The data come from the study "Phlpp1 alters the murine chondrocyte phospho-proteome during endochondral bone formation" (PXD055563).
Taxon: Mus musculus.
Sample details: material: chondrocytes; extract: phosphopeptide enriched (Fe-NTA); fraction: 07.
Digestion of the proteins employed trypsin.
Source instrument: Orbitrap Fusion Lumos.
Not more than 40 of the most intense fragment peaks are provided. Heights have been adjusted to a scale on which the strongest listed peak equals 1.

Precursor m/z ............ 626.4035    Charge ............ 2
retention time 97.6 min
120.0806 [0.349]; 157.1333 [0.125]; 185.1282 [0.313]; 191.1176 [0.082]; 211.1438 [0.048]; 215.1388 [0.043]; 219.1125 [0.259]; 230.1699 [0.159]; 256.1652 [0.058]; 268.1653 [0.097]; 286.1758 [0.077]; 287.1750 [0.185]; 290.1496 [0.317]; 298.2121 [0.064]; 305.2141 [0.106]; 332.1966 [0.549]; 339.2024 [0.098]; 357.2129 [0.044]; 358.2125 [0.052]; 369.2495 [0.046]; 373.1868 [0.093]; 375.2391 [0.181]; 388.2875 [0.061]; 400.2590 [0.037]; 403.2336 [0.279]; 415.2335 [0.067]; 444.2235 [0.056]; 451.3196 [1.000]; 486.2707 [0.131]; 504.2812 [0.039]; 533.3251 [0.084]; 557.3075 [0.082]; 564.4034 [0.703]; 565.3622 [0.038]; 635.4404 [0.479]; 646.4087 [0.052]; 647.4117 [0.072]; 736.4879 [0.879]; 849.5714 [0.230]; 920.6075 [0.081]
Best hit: IAFAITAIK(tmtpro)
Est. probability: 0.99
Theoretical neutral mass: 1250.7923 Da
Precursor error: +0.1 ppm
Bonds covered: 7 of 8
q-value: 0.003
Residues whose order the peaks leave open: I1-A2
Identified fragments: 451.3196: y1, 564.4034: y2, 635.4404: y3, 736.4879: y4, 849.5714: y5, 920.6075: y6, 185.1282: b2, 332.1966: b3, 403.2336: b4, 157.1333: a2, 375.2391: a4, 191.1176: internal AF-CO, 215.1388: internal IT, 219.1125: internal AF, 268.1653: internal AIT-H2O, 286.1758: internal AIT, 290.1496: internal AFA, 357.2129: internal AITA, 120.0806: immonium F, 305.2141: cleaved tag